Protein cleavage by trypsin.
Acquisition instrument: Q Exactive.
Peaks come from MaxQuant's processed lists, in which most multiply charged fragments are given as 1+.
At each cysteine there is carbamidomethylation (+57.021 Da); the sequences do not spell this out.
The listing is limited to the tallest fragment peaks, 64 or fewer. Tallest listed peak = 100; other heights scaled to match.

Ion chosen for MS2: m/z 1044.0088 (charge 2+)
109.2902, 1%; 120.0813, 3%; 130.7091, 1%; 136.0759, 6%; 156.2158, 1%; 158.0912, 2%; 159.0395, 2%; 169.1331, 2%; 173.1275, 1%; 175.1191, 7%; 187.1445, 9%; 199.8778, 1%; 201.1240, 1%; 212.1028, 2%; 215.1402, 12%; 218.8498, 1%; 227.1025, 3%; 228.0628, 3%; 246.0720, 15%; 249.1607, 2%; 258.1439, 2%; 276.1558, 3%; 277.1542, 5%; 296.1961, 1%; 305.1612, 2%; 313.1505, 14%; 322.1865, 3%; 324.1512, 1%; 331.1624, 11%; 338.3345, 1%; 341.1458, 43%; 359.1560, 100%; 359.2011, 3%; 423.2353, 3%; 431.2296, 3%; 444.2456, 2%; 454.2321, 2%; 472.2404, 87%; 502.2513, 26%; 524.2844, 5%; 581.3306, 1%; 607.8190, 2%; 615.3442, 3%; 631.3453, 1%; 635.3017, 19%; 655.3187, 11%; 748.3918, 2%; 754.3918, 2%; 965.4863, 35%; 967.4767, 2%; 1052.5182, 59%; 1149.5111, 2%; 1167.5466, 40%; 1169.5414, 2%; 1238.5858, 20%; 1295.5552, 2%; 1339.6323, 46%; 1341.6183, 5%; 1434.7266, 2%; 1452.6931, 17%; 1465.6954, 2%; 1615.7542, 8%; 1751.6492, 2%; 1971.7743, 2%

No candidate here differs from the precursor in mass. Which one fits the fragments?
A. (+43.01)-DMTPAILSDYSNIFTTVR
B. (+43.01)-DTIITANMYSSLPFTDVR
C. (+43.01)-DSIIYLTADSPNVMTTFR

Best fit: C

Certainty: 90%
Explained peaks:
120.0813: immonium F
136.0759: immonium Y
158.0912: y1-NH3
159.0395: b1
173.1275: internal-SI-CO
175.1191: y1
187.1445: internal-LT-CO
201.1240: internal-SI
212.1028: internal-PN
215.1402: internal-LT
228.0628: b2-H2O
246.0720: b2
249.1607: internal-IY-CO
277.1542: internal-IY
305.1612: y2-NH3
322.1865: y2
331.1624: a3
341.1458: b3-H2O
359.1560: b3
423.2353: y3
444.2456: a4
454.2321: b4-H2O
472.2404: b4
524.2844: y4
635.3017: b5
655.3187: y5
748.3918: b6
754.3918: y6
965.4863: y8
1052.5182: y9
1167.5466: y10
1238.5858: y11
1339.6323: y12